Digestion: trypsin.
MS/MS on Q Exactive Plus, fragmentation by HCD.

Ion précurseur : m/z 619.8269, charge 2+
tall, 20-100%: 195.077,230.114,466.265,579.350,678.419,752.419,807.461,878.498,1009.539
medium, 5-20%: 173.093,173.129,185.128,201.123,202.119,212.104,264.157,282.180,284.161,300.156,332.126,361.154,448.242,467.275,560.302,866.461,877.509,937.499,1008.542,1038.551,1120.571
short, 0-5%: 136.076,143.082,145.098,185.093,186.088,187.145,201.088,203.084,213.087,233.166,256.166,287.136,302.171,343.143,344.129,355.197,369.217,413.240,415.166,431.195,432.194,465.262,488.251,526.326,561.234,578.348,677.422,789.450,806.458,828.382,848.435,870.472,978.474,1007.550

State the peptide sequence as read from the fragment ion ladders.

Neutral precursor mass: 1237.639 Da, from m/z 619.8269 at charge 2+.

Start at 19.018 (water plus a proton) and follow the y series from the C-terminus:
y1 185.128: +166.110 = R(+10.01)
y2 282.180: +97.052 = P
y4 466.265: +184.085 = possibly P + S
y5 579.350: +113.085 = L/I
y6 678.419: +99.069 = V
y7 807.461: +129.042 = E
y8 878.498: +71.037 = A
y9 1009.539: +131.041 = M
How far from the last y ion to MH+? 229.11 = possibly Q + T

Take a proton (1.007) as the start and read the b series from the N-terminus:
b2 230.114: +229.107 = possibly Q + T
b3 361.154: +131.040 = M
b4 432.194: +71.040 = A
b5 561.234: +129.040 = E

Reading, N- to C-terminus: (229.107 Da)MAEVL(184.085 Da)PR[Label:13C(6)15N(4)] (unresolved stretches are given as masses). I and L are not distinguished.

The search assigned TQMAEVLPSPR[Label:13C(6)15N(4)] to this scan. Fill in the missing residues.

229.107: TQ, 229.106 by calculation
184.085: PS, 184.085 by calculation
Peptide mass: 1237.636 Da (calculated).

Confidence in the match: 0.99
Labelled peaks:
* 185.128 = y1
* 282.180 = y2
* 466.265 = y4
* 579.350 = y5
* 678.419 = y6
* 807.461 = y7
* 878.498 = y8
* 1009.539 = y9
* 230.114 = b2
* 361.154 = b3
* 432.194 = b4
* 561.234 = b5
* 789.450 = y7-H2O
* 1120.571 = y10-NH3
* 560.302 = y10-H2O²⁺
* 212.104 = b2-H2O
* 213.087 = b2-NH3
* 343.143 = b3-H2O
* 344.129 = b3-NH3
* 415.166 = b4-NH3
* 202.119 = a2
* 173.093 = internal AE-CO
* 185.093 = internal PS
* 201.088 = internal AE
* 203.084 = internal MA
* 300.156 = internal AEV
* 332.126 = internal MAE
* 413.240 = internal AEVL
* 431.195 = internal MAEV